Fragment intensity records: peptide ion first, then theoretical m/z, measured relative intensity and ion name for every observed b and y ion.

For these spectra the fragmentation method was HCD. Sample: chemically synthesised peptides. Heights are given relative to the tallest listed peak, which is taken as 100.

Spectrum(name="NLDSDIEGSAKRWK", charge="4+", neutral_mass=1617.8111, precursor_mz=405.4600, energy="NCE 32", peak_list=[
    (416.743,100,"y7²⁺"),
    (481.264,78,"y8²⁺"),
    (228.134,51,"b2"),
    (147.113,32,"y1"),
    (489.293,30,"y3"),
    (545.220,25,"b5"),
    (617.388,24,"y4"),
    (537.806,20,"y9²⁺"),
    (832.479,20,"y7"),
    (343.161,18,"b3"),
    (595.320,18,"y10²⁺"),
    (388.232,18,"y6²⁺"),
    (688.425,16,"y5"),
    (775.457,11,"y6"),
    (344.716,10,"y5²⁺"),
    (961.521,10,"y8"),
    (638.836,9,"y11²⁺"),
    (333.192,8,"y2"),
    (430.193,6,"b4"),
    (309.198,5,"y4²⁺"),
    (278.164,3,"y7³⁺")
])

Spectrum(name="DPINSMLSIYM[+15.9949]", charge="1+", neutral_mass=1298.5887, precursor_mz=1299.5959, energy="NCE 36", peak_list=[
    (329.117,100,"y2"),
    (527.246,85,"b5"),
    (658.286,67,"b6"),
    (771.371,53,"b7"),
    (440.214,52,"b4"),
    (326.171,49,"b3"),
    (166.053,26,"y1"),
    (858.403,25,"b8"),
    (213.087,18,"b2"),
    (529.233,11,"y4"),
    (442.201,11,"y3"),
    (642.317,6,"y5"),
    (971.487,4,"b9"),
    (773.357,2,"y6"),
    (1134.550,2,"b10")
])

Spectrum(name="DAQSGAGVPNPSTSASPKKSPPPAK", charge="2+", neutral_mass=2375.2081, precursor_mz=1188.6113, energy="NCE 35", peak_list=[
    (509.308,100,"y5"),
    (845.960,97,"y17²⁺"),
    (412.255,51,"y4"),
    (740.412,51,"y15²⁺"),
    (587.242,49,"b7"),
    (949.583,30,"y9"),
    (686.310,25,"b8"),
    (596.340,23,"y6"),
    (1095.579,17,"y23²⁺"),
    (530.221,16,"b6"),
    (315.130,15,"b3"),
    (1036.615,14,"y10"),
    (315.203,14,"y3"),
    (402.162,14,"b4"),
    (459.183,12,"b5"),
    (1479.817,12,"y15"),
    (1194.684,11,"y12"),
    (797.433,8,"y16²⁺"),
    (924.005,7,"y19²⁺"),
    (1107.652,7,"y11"),
    (187.071,7,"b2"),
    (724.435,7,"y7"),
    (895.494,6,"y18²⁺"),
    (1031.550,4,"y22²⁺"),
    (1295.732,4,"y13"),
    (1131.098,4,"y24²⁺"),
    (1690.912,3,"y17"),
    (988.034,3,"y21²⁺"),
    (1382.764,2,"y14"),
    (959.523,2,"y20²⁺"),
    (648.370,2,"y13²⁺"),
    (218.150,2,"y2"),
    (147.113,1,"y1")
])

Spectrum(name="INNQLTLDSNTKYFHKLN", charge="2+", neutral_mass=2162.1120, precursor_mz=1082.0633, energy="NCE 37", peak_list=[
    (228.134,100,"b2"),
    (374.240,59,"y3"),
    (470.236,58,"b4"),
    (342.177,48,"b3"),
    (511.299,43,"y4"),
    (1251.648,19,"y10"),
    (1580.807,17,"y13"),
    (1479.759,14,"y12"),
    (821.430,14,"y6")
])

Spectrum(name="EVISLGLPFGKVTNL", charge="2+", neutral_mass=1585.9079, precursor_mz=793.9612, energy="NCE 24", peak_list=[
    (875.499,100,"y8"),
    (1045.604,33,"y10"),
    (599.340,25,"b6"),
    (229.118,22,"b2"),
    (712.424,21,"b7"),
    (246.145,13,"y2"),
    (1245.720,13,"y12"),
    (347.193,11,"y3"),
    (1240.730,10,"b12"),
    (429.234,10,"b4"),
    (342.202,10,"b3"),
    (1341.778,9,"b13"),
    (988.583,8,"y9"),
    (1158.688,6,"y11"),
    (631.377,6,"y6"),
    (679.906,6,"y13²⁺"),
    (542.318,5,"b5"),
    (728.414,4,"b14²⁺"),
    (571.334,3,"b11²⁺"),
    (671.392,3,"b13²⁺"),
    (1358.804,3,"y13"),
    (1141.662,3,"b11"),
    (778.446,2,"y7"),
    (446.261,2,"y4"),
    (574.356,2,"y5"),
    (620.869,1,"b12²⁺"),
    (438.253,1,"y8²⁺"),
    (623.364,1,"y12²⁺"),
    (956.545,1,"b9"),
    (132.102,1,"y1"),
    (1013.567,1,"b10"),
    (579.848,1,"y11²⁺"),
    (1455.821,1,"b14"),
    (809.477,1,"b8")
])

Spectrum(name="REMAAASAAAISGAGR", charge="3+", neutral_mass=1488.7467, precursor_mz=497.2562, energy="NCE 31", peak_list=[
    (447.231,100,"y5"),
    (560.315,52,"y6"),
    (631.352,44,"y7"),
    (360.199,44,"y4"),
    (930.446,43,"b10"),
    (788.372,34,"b8"),
    (430.208,29,"b9²⁺"),
    (702.389,22,"y8"),
    (859.409,22,"b9"),
    (630.303,17,"b6"),
    (717.335,17,"b7"),
    (394.690,17,"b8²⁺"),
    (559.266,15,"b5"),
    (175.119,12,"y1"),
    (359.171,8,"b7²⁺"),
    (465.727,6,"b10²⁺"),
    (488.229,6,"b4"),
    (773.426,4,"y9"),
    (303.178,4,"y3"),
    (232.140,4,"y2"),
    (280.661,4,"y6²⁺"),
    (315.655,2,"b6²⁺"),
    (280.136,1,"b5²⁺")
])

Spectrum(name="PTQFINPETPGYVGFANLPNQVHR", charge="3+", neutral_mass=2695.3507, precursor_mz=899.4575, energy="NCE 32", peak_list=[
    (750.401,100,"y6"),
    (474.235,41,"b4"),
    (1252.655,39,"y11"),
    (701.362,30,"b6"),
    (977.528,30,"y8"),
    (327.166,27,"b3"),
    (1048.565,24,"y9"),
    (587.319,22,"b5"),
    (834.934,20,"y15²⁺"),
    (175.119,20,"y1"),
    (312.178,16,"y2"),
    (1028.505,15,"b9"),
    (375.704,14,"y6²⁺"),
    (1351.723,12,"y12"),
    (863.485,12,"y7"),
    (1668.860,11,"y15"),
    (1195.633,10,"y10"),
    (998.505,10,"y18²⁺"),
    (199.108,9,"b2"),
    (927.457,7,"b8"),
    (1182.579,7,"b11"),
    (885.458,7,"y16²⁺"),
    (411.246,6,"y3"),
    (653.348,5,"y5"),
    (1055.527,4,"y19²⁺"),
    (1345.642,4,"b12"),
    (539.305,3,"y4"),
    (524.786,3,"y9²⁺"),
    (432.246,3,"y7²⁺"),
    (1501.732,3,"b14"),
    (1571.808,2,"y14"),
    (757.897,2,"y13²⁺"),
    (489.267,2,"y8²⁺"),
    (598.320,2,"y10²⁺")
])